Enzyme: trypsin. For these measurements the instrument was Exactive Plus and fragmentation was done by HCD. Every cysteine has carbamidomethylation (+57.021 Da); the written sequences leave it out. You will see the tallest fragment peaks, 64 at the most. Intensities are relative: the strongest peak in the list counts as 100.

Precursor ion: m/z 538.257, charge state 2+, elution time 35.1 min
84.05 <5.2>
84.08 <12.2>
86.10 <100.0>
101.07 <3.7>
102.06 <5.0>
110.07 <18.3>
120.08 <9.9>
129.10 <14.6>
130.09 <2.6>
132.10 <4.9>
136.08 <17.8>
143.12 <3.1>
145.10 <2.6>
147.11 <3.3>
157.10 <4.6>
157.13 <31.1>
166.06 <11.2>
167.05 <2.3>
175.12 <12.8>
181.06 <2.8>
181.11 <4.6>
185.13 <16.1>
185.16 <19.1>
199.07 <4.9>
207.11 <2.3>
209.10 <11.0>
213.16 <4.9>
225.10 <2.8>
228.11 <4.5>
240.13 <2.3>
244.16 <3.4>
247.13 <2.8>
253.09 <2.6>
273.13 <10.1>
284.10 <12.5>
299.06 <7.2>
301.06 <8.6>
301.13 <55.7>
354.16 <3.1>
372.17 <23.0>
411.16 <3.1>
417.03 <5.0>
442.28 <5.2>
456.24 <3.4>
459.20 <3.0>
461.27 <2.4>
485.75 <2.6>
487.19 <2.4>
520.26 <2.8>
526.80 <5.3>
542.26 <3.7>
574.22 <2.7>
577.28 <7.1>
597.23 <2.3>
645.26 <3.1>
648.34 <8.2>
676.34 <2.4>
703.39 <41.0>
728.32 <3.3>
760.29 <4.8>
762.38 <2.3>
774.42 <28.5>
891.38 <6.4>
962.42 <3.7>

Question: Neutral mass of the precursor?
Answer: Mass (neutral) 1074.499 Da, computed as (m/z − 1.00728) × 2.

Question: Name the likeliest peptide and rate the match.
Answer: IAYADHSADL
Confidence: high, 99%

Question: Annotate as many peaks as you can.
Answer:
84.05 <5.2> [n/a]
84.08 <12.2> [n/a]
86.10 <100.0> [imm(L/I)]
101.07 <3.7> [n/a]
102.06 <5.0> [n/a]
110.07 <18.3> [imm(H)]
120.08 <9.9> [n/a]
129.10 <14.6> [n/a]
130.09 <2.6> [n/a]
132.10 <4.9> [y1]
136.08 <17.8> [imm(Y)]
143.12 <3.1> [n/a]
145.10 <2.6> [n/a]
147.11 <3.3> [n/a]
157.10 <4.6> [n/a]
157.13 <31.1> [a2]
166.06 <11.2> [n/a]
167.05 <2.3> [n/a]
175.12 <12.8> [n/a]
181.06 <2.8> [n/a]
181.11 <4.6> [n/a]
185.13 <16.1> [b2]
185.16 <19.1> [n/a]
199.07 <4.9> [n/a]
207.11 <2.3> [n/a]
209.10 <11.0> [n/a]
213.16 <4.9> [n/a]
225.10 <2.8> [n/a]
228.11 <4.5> [n/a]
240.13 <2.3> [n/a]
244.16 <3.4> [n/a]
247.13 <2.8> [y2]
253.09 <2.6> [n/a]
273.13 <10.1> [n/a]
284.10 <12.5> [n/a]
299.06 <7.2> [n/a]
301.06 <8.6> [n/a]
301.13 <55.7> [n/a]
354.16 <3.1> [n/a]
372.17 <23.0> [n/a]
411.16 <3.1> [internal-ADHS]
417.03 <5.0> [n/a]
442.28 <5.2> [n/a]
456.24 <3.4> [n/a]
459.20 <3.0> [n/a]
461.27 <2.4> [n/a]
485.75 <2.6> [n/a]
487.19 <2.4> [n/a]
520.26 <2.8> [n/a]
526.80 <5.3> [n/a]
542.26 <3.7> [y5]
574.22 <2.7> [n/a]
577.28 <7.1> [n/a]
597.23 <2.3> [n/a]
645.26 <3.1> [n/a]
648.34 <8.2> [n/a]
676.34 <2.4> [n/a]
703.39 <41.0> [n/a]
728.32 <3.3> [y7]
760.29 <4.8> [n/a]
762.38 <2.3> [n/a]
774.42 <28.5> [n/a]
891.38 <6.4> [y8]
962.42 <3.7> [y9]

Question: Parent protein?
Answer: Dodecin (Moth_1493, Q2RID7), residues 60 to 69; the same sequence is also encoded elsewhere (other genes: 1).

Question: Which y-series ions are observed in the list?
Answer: y1, y2, y5, y7, y8 and y9.

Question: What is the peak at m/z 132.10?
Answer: Ion y1 is the peak at m/z 132.10: the last residue (L), charge 1+.

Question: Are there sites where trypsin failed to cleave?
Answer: There are none.